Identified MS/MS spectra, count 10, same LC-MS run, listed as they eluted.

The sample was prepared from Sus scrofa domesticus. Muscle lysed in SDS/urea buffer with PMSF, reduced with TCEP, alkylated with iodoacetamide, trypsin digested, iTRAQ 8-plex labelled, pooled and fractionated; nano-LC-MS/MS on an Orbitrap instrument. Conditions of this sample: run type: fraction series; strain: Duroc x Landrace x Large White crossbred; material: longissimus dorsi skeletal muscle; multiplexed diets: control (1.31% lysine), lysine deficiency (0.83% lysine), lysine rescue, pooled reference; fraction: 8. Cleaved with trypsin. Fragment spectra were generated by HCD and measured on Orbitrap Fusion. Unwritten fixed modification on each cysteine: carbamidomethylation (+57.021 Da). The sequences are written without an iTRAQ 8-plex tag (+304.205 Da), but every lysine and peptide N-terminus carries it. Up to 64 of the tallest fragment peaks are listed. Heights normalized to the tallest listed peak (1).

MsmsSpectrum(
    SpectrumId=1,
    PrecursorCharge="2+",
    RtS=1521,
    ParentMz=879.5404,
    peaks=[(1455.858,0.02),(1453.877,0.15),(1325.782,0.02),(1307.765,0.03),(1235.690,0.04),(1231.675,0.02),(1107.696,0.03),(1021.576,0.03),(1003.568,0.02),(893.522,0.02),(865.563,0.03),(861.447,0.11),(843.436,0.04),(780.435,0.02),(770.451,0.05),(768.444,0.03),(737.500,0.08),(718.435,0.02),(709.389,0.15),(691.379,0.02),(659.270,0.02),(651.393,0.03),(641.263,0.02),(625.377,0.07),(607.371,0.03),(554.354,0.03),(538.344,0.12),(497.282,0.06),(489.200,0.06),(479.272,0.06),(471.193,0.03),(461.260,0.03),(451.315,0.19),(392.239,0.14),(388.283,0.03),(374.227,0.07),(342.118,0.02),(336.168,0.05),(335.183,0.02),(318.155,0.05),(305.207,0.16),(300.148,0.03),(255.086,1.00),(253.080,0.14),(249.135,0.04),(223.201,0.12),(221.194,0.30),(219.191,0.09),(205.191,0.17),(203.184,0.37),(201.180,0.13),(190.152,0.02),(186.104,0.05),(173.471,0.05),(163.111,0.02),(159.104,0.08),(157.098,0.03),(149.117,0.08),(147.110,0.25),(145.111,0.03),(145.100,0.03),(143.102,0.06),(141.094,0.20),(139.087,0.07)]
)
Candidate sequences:
1) KQLEAEK (90%)
Mods: only the fixed ones
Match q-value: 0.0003
Precursor neutral mass: 1757.066 Da
Assignments: [(451.315, "y1"), (651.393, "y3"), (780.435, "y4"), (893.522, "y5"), (1021.576, "y6"), (737.500, "b1"), (865.563, "b2"), (1107.696, "b4"), (554.354, "b4 2+"), (1307.765, "b6"), (1003.568, "y6-H2O")]

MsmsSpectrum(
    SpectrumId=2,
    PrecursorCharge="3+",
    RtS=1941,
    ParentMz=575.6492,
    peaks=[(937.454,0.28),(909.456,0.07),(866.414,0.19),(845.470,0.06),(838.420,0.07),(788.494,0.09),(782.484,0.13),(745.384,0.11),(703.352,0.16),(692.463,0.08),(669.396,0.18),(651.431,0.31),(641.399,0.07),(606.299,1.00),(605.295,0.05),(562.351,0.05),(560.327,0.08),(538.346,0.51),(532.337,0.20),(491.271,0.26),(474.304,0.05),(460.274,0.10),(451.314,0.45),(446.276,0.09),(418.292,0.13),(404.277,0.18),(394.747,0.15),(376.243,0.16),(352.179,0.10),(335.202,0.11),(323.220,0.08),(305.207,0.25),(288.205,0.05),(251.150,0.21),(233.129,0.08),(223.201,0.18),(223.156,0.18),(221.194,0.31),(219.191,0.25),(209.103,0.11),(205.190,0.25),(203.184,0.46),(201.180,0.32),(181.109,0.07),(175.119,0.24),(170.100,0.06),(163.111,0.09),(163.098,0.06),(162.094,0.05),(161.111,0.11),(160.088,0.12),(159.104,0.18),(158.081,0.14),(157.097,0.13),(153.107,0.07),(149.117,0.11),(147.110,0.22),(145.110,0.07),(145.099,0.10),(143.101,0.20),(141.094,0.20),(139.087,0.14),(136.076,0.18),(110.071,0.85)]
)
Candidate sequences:
1) ADDPYAHLSK (99%)
Mods: only the fixed ones
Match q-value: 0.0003
Precursor neutral mass: 1723.926 Da
Assignments: [(451.314, "y1"), (538.346, "y2"), (651.431, "y3"), (788.494, "y4"), (394.747, "y4 2+"), (560.327, "y7 2+"), (376.243, "b1"), (491.271, "b2"), (606.299, "b3"), (703.352, "b4"), (866.414, "b5"), (937.454, "b6"), (838.420, "a5"), (909.456, "a6"), (181.109, "AH-CO internal"), (209.103, "AH internal"), (251.150, "HL internal"), (110.071, "imm(H)"), (136.076, "imm(Y)")]

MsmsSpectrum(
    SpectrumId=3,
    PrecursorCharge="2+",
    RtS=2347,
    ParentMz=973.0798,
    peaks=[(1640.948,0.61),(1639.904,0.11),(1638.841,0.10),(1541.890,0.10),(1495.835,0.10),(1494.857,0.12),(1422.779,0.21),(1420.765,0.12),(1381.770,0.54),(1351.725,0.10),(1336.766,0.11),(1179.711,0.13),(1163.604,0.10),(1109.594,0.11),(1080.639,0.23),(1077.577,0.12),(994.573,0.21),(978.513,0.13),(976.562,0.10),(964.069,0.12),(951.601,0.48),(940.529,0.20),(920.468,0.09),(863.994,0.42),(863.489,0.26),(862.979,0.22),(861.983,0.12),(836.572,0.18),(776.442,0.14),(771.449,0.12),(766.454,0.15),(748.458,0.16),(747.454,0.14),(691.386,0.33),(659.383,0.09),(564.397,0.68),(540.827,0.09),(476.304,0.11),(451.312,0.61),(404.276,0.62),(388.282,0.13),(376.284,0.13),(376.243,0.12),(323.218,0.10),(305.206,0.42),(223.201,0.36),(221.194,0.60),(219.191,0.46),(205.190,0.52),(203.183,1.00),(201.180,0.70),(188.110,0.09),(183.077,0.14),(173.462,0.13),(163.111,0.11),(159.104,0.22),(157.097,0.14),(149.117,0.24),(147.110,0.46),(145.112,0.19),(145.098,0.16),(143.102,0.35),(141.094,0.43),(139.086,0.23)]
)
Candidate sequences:
1) VKDEVSDLK (99%)
Mods: only the fixed ones
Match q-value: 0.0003
Precursor neutral mass: 1944.145 Da
Assignments: [(451.312, "y1"), (564.397, "y2"), (766.454, "y4"), (994.573, "y6"), (1109.594, "y7"), (1541.890, "y8"), (771.449, "y8 2+"), (404.276, "b1"), (836.572, "b2"), (951.601, "b3"), (1080.639, "b4"), (540.827, "b4 2+"), (1179.711, "b5"), (1381.770, "b7"), (691.386, "b7 2+"), (1494.857, "b8"), (748.458, "y4-H2O"), (976.562, "y6-H2O"), (376.284, "a1"), (964.069, "precursor-H2O 2+"), (776.442, "KDEV internal")]

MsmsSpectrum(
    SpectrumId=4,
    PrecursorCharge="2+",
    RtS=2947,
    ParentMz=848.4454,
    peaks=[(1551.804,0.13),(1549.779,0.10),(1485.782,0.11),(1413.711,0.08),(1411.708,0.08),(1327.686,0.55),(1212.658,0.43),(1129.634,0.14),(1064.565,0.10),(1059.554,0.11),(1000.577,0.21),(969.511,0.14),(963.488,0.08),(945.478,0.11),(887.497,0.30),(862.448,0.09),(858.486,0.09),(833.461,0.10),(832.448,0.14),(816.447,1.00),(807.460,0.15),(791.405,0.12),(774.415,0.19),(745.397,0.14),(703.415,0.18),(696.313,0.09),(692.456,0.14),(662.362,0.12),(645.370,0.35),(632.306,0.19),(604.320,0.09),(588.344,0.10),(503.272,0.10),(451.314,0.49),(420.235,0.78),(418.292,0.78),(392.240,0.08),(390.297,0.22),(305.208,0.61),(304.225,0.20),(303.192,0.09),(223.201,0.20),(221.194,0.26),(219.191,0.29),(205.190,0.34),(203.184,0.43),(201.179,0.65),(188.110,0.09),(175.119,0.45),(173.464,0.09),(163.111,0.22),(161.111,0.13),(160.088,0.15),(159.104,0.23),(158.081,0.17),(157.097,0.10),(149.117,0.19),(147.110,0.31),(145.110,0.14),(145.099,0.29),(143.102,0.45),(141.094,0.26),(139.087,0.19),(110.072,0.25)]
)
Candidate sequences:
1) DM(ox)EILEGGAATLR (99%)
Mods: oxidation on M2
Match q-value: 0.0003
Precursor neutral mass: 1694.876 Da
Assignments: [(175.119, "y1"), (588.344, "y6"), (645.370, "y7"), (774.415, "y8"), (887.497, "y9"), (1000.577, "y10"), (1129.634, "y11"), (420.235, "b1"), (696.313, "b3"), (1212.658, "y12-CH4SO"), (791.405, "b4-H2O"), (858.486, "b5-CH4SO"), (392.240, "a1"), (816.447, "precursor-CH4SO 2+")]

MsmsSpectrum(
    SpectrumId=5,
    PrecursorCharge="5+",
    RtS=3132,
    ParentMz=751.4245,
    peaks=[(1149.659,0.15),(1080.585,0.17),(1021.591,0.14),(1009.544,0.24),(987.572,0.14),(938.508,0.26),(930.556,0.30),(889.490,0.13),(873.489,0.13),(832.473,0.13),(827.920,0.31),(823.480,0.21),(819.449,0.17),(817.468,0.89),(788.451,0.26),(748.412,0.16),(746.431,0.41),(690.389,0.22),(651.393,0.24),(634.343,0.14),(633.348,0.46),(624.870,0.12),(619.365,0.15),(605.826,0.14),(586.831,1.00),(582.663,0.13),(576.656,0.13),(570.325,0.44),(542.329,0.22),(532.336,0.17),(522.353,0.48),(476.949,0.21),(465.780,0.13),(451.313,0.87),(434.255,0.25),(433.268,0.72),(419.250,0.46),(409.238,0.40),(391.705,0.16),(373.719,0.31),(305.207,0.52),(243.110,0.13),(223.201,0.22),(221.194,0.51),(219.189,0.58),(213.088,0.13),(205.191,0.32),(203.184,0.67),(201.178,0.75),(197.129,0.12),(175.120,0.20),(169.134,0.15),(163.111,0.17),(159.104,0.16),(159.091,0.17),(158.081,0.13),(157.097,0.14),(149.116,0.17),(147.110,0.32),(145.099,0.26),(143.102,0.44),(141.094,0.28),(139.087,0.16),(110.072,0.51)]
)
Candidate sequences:
1) QHPDTLKFTSIVDSPVMVQAKQNTR (90%)
Mods: only the fixed ones
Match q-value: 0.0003
Precursor neutral mass: 3752.086 Da
Assignments: [(175.120, "y1"), (1021.591, "y6"), (1149.659, "y7"), (624.870, "y8 2+"), (690.389, "y9 2+"), (889.490, "y13 2+"), (433.268, "b1"), (570.325, "b2"), (391.705, "b4 2+"), (476.949, "b7 3+"), (788.451, "b8 2+"), (873.489, "b10-H2O 2+"), (1080.585, "b14-H2O 2+"), (542.329, "a2"), (110.072, "imm(H)")]

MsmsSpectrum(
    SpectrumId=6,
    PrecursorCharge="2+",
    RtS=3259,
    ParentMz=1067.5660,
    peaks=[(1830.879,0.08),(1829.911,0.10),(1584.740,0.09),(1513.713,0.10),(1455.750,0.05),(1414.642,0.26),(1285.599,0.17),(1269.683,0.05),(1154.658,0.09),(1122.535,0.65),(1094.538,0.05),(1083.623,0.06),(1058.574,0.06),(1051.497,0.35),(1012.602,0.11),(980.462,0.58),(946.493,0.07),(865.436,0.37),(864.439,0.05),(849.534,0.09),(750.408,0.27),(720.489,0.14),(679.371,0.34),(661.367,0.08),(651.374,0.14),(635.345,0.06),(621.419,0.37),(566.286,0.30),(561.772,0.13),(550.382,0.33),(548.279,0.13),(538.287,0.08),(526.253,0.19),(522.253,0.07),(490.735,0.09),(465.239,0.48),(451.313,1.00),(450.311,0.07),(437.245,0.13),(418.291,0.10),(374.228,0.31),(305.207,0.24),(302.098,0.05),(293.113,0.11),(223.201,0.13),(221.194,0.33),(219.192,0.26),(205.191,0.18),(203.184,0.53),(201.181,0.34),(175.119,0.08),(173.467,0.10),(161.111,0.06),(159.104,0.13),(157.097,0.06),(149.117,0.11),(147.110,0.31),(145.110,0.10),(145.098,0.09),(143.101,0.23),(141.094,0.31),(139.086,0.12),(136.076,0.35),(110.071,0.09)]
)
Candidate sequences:
1) CTLADDAAYEVAVK (99%)
Mods: only the fixed ones
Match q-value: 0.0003
Precursor neutral mass: 2133.117 Da
Assignments: [(451.313, "y1"), (550.382, "y2"), (621.419, "y3"), (720.489, "y4"), (849.534, "y5"), (1012.602, "y6"), (1083.623, "y7"), (1154.658, "y8"), (1269.683, "y9"), (635.345, "y9 2+"), (1455.750, "y11"), (465.239, "b1"), (566.286, "b2"), (679.371, "b3"), (750.408, "b4"), (865.436, "b5"), (980.462, "b6"), (1051.497, "b7"), (1122.535, "b8"), (1285.599, "b9"), (1414.642, "b10"), (1513.713, "b11"), (1584.740, "b12"), (548.279, "b2-H2O"), (661.367, "b3-H2O"), (437.245, "a1"), (538.287, "a2"), (651.374, "a3"), (1094.538, "a8"), (1058.574, "precursor-H2O 2+"), (293.113, "YE internal"), (302.098, "ADD internal"), (136.076, "imm(Y)")]

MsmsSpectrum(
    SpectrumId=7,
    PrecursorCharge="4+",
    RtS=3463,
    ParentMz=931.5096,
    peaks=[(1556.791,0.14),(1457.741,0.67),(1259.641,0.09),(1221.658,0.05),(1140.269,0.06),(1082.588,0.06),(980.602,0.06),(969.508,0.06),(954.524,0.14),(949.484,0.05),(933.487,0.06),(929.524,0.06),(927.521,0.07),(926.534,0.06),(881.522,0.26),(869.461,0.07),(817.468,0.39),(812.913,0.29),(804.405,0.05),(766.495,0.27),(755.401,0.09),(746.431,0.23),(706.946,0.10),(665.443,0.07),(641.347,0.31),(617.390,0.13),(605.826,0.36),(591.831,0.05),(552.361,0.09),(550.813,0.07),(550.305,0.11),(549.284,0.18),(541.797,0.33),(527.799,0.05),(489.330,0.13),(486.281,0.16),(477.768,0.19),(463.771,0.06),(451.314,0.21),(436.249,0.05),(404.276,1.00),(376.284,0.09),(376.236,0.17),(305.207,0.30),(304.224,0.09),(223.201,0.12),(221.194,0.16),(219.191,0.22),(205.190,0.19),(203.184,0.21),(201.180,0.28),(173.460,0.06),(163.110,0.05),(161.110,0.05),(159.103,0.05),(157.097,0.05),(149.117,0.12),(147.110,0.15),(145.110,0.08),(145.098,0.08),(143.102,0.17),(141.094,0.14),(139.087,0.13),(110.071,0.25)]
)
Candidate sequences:
1) ALQEAHQQTLDDLQAEEDKVNSLSK (90%)
Mods: only the fixed ones
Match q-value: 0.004
Precursor neutral mass: 3722.009 Da
Assignments: [(451.314, "y1"), (969.508, "y20 3+"), (489.330, "b2"), (617.390, "b3"), (746.431, "b4"), (817.468, "b5"), (954.524, "b6"), (477.768, "b6 2+"), (1082.588, "b7"), (541.797, "b7 2+"), (605.826, "b8 2+"), (926.534, "a6"), (110.071, "imm(H)")]

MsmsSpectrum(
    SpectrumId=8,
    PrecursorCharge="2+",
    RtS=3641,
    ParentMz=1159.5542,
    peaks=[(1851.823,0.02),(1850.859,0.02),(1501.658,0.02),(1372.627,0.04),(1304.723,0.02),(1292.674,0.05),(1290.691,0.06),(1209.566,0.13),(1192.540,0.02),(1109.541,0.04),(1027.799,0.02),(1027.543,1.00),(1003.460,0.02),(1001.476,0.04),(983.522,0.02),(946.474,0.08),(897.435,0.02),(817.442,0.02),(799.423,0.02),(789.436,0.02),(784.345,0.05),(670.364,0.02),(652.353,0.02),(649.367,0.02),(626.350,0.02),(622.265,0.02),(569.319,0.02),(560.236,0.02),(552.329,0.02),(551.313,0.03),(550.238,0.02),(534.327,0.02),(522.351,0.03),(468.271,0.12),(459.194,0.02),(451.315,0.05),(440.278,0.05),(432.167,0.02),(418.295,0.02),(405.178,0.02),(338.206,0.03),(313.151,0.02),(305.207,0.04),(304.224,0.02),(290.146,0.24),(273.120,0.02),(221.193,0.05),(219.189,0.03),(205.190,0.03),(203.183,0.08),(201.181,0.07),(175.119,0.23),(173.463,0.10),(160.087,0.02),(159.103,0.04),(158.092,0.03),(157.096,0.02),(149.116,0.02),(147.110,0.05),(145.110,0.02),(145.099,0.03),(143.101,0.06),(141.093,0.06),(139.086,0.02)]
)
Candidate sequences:
1) YTTFEYPNTISFTCNR (99%)
Mods: only the fixed ones
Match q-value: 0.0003
From protein: Beta-2-glycoprotein 1 (APOH, A0A8D1VIU0)
Precursor neutral mass: 2317.094 Da
Assignments: [(175.119, "y1"), (550.238, "y4"), (784.345, "y6"), (897.435, "y7"), (1209.566, "y10"), (1372.627, "y11"), (1501.658, "y12"), (1850.859, "y15"), (468.271, "b1"), (569.319, "b2"), (670.364, "b3"), (817.442, "b4"), (946.474, "b5"), (1109.541, "b6"), (158.092, "y1-NH3"), (432.167, "y3-NH3"), (1192.540, "y10-NH3"), (551.313, "b2-H2O"), (652.353, "b3-H2O"), (799.423, "b4-H2O"), (440.278, "a1"), (789.436, "a4"), (313.151, "PNT internal")]

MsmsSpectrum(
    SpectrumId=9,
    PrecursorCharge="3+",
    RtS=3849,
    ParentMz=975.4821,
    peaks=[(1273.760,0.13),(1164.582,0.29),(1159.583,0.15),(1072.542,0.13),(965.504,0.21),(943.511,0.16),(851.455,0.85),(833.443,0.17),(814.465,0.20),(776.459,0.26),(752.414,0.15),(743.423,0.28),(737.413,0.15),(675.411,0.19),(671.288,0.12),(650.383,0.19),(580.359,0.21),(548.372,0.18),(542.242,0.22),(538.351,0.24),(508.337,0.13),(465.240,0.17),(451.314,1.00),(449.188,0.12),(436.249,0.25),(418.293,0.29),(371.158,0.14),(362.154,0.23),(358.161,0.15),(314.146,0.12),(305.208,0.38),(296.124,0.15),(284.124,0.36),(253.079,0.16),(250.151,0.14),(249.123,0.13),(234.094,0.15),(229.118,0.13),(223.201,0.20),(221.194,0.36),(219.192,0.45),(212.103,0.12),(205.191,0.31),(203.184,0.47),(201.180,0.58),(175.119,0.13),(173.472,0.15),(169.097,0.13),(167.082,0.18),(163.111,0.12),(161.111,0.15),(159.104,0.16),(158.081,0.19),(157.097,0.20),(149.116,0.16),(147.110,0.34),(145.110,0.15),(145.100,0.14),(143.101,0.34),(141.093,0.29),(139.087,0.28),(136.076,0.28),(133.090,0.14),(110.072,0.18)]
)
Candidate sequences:
1) MTLSNPSELDELMSEEAYEK (99%)
Mods: only the fixed ones
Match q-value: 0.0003
Precursor neutral mass: 2923.424 Da
Assignments: [(451.314, "y1"), (580.359, "y2"), (743.423, "y3"), (814.465, "y4"), (943.511, "y5"), (1072.542, "y6"), (1159.583, "y7"), (436.249, "b1"), (650.383, "b3"), (737.413, "b4"), (851.455, "b5"), (1164.582, "b8"), (833.443, "b5-H2O"), (358.161, "ELD internal"), (542.242, "PSELD internal"), (671.288, "PSELDE internal"), (136.076, "imm(Y)")]

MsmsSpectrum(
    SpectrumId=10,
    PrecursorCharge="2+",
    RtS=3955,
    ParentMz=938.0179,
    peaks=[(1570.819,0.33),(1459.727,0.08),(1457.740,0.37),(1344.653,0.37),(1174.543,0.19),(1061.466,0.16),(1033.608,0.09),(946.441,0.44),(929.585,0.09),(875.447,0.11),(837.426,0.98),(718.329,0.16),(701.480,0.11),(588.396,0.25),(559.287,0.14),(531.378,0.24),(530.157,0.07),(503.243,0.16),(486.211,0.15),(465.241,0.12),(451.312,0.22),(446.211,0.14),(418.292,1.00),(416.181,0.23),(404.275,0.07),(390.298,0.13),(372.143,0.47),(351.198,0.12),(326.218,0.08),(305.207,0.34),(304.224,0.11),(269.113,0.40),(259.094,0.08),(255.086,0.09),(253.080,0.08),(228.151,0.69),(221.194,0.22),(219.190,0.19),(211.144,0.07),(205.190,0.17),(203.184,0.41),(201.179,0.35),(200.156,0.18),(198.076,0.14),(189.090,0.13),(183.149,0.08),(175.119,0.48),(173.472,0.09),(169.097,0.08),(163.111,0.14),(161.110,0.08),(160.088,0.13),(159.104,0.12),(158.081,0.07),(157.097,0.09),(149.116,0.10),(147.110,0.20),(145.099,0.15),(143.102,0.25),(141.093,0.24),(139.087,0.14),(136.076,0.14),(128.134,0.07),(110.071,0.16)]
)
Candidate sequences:
1) LLGILDVENTPCAR (99%)
Mods: only the fixed ones
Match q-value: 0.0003
Precursor neutral mass: 1874.021 Da
Assignments: [(175.119, "y1"), (503.243, "y4"), (718.329, "y6"), (946.441, "y8"), (1061.466, "y9"), (1174.543, "y10"), (1344.653, "y12"), (1457.740, "y13"), (418.292, "b1"), (531.378, "b2"), (588.396, "b3"), (701.480, "b4"), (929.585, "b6"), (486.211, "y4-NH3"), (390.298, "a1")]